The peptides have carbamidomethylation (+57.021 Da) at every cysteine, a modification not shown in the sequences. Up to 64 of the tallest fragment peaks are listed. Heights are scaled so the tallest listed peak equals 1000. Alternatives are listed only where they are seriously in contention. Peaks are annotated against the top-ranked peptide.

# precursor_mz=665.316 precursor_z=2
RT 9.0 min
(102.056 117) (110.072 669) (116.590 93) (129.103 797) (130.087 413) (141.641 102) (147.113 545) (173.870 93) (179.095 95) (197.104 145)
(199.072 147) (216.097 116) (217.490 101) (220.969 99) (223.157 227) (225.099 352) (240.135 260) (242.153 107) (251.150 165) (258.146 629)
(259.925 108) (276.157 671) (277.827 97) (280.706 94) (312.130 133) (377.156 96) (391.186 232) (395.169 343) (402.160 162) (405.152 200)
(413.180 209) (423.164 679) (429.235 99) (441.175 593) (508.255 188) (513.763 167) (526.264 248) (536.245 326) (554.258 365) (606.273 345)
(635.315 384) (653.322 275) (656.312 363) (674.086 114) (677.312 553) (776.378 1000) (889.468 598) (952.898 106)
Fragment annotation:
147.113,y1 +K
276.157,y2 +E
391.186,y3 +D
606.273,y5 +SQ
677.312,y6 +A
776.378,y7 +V
889.468,y8 +I
513.763,y9^2+ +H
441.175,b4
554.258,b5 +I
653.322,b6 +V
129.103,y1-H2O
130.087,y1-NH3
258.146,y2-H2O
199.072,b2-H2O
423.164,b4-H2O
536.245,b5-H2O
635.315,b6-H2O
102.056,a1
413.180,a4
526.264,a5
656.312,parent-H2O^2+
197.104,int. SH-CO
216.097,int. SQ
223.157,int. HI-CO
225.099,int. SH
251.150,int. HI
312.130,int. SSH
402.160,int. ASQD
110.072,immonium H
Best match: ESSHIVASQDEK (0.99)
Modified residues: none; Formula: C54H88N16O23; Backbone bonds with an ion: 8 of 11; Protein match: Saxitoxin and tetrodotoxin-binding protein 2 (LOC106604696, A0A1S3RTD1); Observed mass: 1328.617 Da; Order taken from the database: E1-S3, S8-Q9

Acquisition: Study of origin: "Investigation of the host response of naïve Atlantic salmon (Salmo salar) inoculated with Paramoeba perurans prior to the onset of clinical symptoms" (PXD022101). The sample material stems from Salmo salar. Recorded for this sample: material: blood serum. Proteolysis was carried out with trypsin. Instrument = Q Exactive; fragmentation = HCD.